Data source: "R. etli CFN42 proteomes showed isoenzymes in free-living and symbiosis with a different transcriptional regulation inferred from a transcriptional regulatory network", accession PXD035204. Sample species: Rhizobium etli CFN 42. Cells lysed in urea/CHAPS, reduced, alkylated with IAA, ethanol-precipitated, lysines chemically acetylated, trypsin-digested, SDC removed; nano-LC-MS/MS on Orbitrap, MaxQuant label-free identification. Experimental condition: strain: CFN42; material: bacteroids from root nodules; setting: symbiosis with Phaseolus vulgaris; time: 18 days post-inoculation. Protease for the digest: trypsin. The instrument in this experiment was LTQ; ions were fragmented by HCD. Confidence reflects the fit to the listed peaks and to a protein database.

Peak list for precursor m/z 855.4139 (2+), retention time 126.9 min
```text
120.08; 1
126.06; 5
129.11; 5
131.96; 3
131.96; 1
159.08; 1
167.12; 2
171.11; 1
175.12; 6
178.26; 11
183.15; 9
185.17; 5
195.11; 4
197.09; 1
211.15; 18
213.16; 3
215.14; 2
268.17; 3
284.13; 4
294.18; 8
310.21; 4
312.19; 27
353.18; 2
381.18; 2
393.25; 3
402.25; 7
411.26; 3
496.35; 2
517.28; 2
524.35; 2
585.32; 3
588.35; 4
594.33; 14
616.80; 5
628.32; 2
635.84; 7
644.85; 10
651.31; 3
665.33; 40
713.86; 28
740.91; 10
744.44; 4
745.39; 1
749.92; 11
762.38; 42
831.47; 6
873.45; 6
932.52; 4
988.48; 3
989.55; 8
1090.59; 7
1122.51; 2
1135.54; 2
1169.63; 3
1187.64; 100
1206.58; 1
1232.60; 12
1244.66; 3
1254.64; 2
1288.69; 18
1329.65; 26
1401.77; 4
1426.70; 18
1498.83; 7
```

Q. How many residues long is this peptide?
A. Number of residues: 15.

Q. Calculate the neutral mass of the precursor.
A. Neutral mass: 1708.813 Da; formula: (m/z − 1.00728) × 2.

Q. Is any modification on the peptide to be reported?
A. Yes, this peptide has deamidation on Q11.

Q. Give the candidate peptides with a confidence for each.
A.
1. DAPPPPFDQVQ[Deamidated]DQVR 0.95

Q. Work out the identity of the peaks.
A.
120.08  imm(F)
159.08  a2
175.12  y1
284.13  b3
353.18  a4
381.18  b4
402.25  y3
517.28  y4
616.80  y10++
651.31  PPPPFD internal
665.33  y11++
713.86  y12++
745.39  y6
762.38  y13++
873.45  y7
988.48  y8
1135.54  y9
1232.60  y10
1329.65  y11
1426.70  y12

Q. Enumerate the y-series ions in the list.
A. y1, y3, y4, y6, y7, y8, y9, y10, y11, y12 and y13.

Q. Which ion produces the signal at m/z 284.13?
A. Peak at m/z 284.13, assigned b3: the first 3 residues (DAP), charge 1+.